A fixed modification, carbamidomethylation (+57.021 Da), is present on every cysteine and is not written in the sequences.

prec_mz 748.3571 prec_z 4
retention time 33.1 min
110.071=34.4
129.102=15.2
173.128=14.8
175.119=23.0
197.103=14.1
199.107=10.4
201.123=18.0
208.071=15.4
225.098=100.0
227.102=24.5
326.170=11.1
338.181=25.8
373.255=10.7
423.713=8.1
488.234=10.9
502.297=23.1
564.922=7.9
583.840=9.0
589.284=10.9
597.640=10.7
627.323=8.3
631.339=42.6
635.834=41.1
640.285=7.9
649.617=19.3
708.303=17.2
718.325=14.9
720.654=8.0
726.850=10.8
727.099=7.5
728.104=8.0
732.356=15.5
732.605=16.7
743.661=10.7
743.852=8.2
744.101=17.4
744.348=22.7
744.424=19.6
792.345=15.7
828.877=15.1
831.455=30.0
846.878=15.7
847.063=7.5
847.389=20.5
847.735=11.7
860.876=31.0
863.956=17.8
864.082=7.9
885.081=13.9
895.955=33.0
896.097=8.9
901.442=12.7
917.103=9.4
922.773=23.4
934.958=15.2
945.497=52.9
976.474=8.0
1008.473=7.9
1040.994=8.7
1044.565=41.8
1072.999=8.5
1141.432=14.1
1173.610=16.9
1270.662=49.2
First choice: SHLNHEKEM[Oxidation]FAQDHPEVNSLEEVVR (prob. 99%)
Mods: oxidation on M9
Molecular formula: C127H196N38O44S
Theoretical neutral mass: 2989.3988 Da
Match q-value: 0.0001
Protein match: NADP-dependent malic enzyme, mitochondrial (ME3, Q16798)
Residues: 380-404
Organism: Homo sapiens
Measured neutral mass: 2989.399 Da
Order not fixed by the main ion series: S1-H2, F10-D13
Explained peaks:
110.071=34.4 (imm H)
129.102=15.2 (?)
173.128=14.8 (internal SL-CO)
175.119=23.0 (y1)
197.103=14.1 (?)
199.107=10.4 (internal PE-CO)
201.123=18.0 (internal SL)
208.071=15.4 (?)
225.098=100.0 (b2)
227.102=24.5 (internal PE)
326.170=11.1 (internal PEV)
338.181=25.8 (b3)
373.255=10.7 (y3)
423.713=8.1 (b7^2+)
488.234=10.9 (b8^2+)
502.297=23.1 (y4)
564.922=7.9 (?)
583.840=9.0 (?)
589.284=10.9 (b5)
597.640=10.7 (?)
627.323=8.3 (y11-NH3^2+)
631.339=42.6 (y5)
635.834=41.1 (y11^2+)
640.285=7.9 (?)
649.617=19.3 (b16^3+)
708.303=17.2 (?)
718.325=14.9 (b6)
720.654=8.0 (b18^3+)
726.850=10.8 (?)
727.099=7.5 (?)
728.104=8.0 (?)
732.356=15.5 (prec-CH4SO^4+)
732.605=16.7 (prec-CH4SO^4+ isotope)
743.661=10.7 (?)
743.852=8.2 (prec-H2O^4+)
744.101=17.4 (prec-NH3^4+)
744.348=22.7 (prec-NH3^4+ isotope)
744.424=19.6 (y6)
792.345=15.7 (b13^2+)
828.877=15.1 (?)
831.455=30.0 (y7)
846.878=15.7 (?)
847.063=7.5 (y21^3+)
847.389=20.5 (?)
847.735=11.7 (?)
860.876=31.0 (b14^2+)
863.956=17.8 (?)
864.082=7.9 (?)
885.081=13.9 (y22^3+)
895.955=33.0 (?)
896.097=8.9 (?)
901.442=12.7 (?)
917.103=9.4 (?)
922.773=23.4 (y23^3+)
934.958=15.2 (y16^2+)
945.497=52.9 (y8)
976.474=8.0 (y17-CH4SO^2+)
1008.473=7.9 (y17^2+)
1040.994=8.7 (y18-CH4SO^2+)
1044.565=41.8 (y9)
1072.999=8.5 (y18^2+)
1141.432=14.1 (?)
1173.610=16.9 (y10)
1270.662=49.2 (y11)

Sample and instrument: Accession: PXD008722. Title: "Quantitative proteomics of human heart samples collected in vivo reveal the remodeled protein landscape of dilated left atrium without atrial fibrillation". Biological source: Homo sapiens. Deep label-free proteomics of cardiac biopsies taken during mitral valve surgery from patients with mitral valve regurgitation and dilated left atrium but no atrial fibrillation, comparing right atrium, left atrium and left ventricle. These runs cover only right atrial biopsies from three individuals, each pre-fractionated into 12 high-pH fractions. Recorded for this sample: material: right atrium biopsy; clinical group: mitral valve regurgitation; fraction: 2. For digestion, trypsin was used. Precursors were fragmented using HCD; instrument: Q Exactive.